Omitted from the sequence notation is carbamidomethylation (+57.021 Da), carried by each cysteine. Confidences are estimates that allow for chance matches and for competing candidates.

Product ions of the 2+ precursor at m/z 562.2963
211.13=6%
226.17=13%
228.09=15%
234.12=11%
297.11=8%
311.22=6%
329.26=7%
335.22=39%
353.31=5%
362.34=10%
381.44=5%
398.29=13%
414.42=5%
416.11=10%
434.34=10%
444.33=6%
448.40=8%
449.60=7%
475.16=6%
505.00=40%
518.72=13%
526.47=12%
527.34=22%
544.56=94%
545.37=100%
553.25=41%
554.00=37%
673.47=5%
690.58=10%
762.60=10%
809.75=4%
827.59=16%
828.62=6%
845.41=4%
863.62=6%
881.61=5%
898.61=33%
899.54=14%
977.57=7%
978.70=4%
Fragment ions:
362.34  y3
690.58  y6
827.59  y7
414.42  y7++
898.61  y8
226.17  b2
434.34  b4
762.60  b7
863.62  b8
977.57  b9
673.47  y6-NH3
881.61  y8-NH3
505.00  y9-H2O++
845.41  b8-H2O
545.37  b5-NH3 or y5-NH3
553.25  prec-H2O++
828.62  y7 iso1
899.54  y8 iso1
978.70  b9 iso1
Possible sequences:
* PQAHQSLTNK - very strong
Modifications: none; Elemental formula: C47H78N16O16; Calculated mass: 1122.5782 Da; Precursor error: -0.1 ppm; Explained intensity: 50%; Protein's organism: Staphylococcus aureus; Neutral mass: 1122.578 Da; Stretches of unproven order: P1-Q2, Q5-L7

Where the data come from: The sample was taken from Staphylococcus aureus subsp. aureus str. Newman. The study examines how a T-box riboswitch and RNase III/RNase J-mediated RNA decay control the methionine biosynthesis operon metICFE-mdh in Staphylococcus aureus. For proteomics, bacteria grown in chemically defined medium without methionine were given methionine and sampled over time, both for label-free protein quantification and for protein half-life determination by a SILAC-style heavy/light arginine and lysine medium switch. The sample: strain: Newman; material: cells; medium: chemically defined medium without methionine; treatment: methionine addition after methionine deprivation; dose: 10 mM methionine. The protease here was trypsin. Fragments were measured at unit resolution, so match them within 0.5 m/z.